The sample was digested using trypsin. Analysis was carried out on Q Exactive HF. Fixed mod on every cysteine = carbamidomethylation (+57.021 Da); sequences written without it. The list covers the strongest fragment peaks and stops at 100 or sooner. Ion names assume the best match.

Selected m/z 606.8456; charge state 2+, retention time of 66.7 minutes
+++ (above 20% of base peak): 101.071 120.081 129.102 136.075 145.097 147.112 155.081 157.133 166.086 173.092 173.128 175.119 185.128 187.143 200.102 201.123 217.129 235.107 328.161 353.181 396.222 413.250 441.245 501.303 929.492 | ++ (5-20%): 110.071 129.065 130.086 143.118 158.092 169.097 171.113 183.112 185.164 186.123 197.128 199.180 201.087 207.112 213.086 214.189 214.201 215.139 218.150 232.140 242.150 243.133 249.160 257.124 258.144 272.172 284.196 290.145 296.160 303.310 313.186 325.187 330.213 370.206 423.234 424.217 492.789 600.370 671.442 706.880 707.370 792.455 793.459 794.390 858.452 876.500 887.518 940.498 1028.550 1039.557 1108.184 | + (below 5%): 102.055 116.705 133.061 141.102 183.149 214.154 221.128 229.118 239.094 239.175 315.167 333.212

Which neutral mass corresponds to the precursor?
Take the m/z, subtract 1.00728, multiply what remains by 2, and you get 1211.677 Da.

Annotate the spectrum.
102.055: imm E; 129.102: y1-18; 130.086: y1-17; 147.112: y1; 157.133: a2; 185.128: b2; 284.196: b3; 333.212: y3; 501.303: y5; 600.370: y6; 858.452: y8; 929.492: y9

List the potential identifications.
ALVAEEVPASVK
How sure: very high
Other possibilities: none